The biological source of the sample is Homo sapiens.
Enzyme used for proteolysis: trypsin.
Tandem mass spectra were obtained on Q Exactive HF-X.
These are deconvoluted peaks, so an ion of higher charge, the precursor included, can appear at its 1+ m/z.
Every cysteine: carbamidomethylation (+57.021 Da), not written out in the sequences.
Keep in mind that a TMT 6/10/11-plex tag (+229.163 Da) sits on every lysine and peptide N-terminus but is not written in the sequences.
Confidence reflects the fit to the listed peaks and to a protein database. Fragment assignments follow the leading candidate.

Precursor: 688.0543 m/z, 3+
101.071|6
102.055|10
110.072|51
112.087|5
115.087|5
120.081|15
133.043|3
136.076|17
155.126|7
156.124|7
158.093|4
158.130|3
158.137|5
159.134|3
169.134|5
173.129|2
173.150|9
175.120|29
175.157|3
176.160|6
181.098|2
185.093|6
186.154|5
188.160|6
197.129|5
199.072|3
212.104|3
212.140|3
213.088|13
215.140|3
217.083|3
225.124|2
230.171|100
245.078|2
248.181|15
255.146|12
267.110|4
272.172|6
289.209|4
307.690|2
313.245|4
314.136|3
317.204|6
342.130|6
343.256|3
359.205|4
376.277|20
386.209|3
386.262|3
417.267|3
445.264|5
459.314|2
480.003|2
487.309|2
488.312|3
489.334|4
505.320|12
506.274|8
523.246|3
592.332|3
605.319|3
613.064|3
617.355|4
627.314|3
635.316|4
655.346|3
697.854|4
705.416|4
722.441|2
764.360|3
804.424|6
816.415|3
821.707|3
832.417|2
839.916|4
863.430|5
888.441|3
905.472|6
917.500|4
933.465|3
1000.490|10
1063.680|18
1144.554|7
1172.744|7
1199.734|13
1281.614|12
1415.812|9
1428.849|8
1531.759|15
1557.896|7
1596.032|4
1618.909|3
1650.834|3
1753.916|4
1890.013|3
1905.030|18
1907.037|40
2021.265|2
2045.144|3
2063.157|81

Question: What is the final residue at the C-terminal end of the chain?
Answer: That is arginine (R).

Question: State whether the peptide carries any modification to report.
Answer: No.

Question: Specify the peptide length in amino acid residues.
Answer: 13 residues in total.

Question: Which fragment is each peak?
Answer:
101.071  imm(Q)
102.055  imm(E)
110.072  imm(H)
112.087  imm(R-NH3)
120.081  imm(F)
158.093  y1-NH3
175.120  y1
230.171  cleaved tag
255.146  y2-NH3
272.172  y2
289.209  a1
317.204  b1
359.205  y3
417.267  a2
445.264  b2
506.274  y4
592.332  b3
635.316  y5
705.416  b4
764.360  y6
863.430  y7
1000.490  y8
1199.734  b6

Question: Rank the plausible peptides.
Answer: SQFLKHVEEFSPR
Conf.: 99%

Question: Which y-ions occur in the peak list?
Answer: y1, y2, y3, y4, y5, y6, y7 and y8.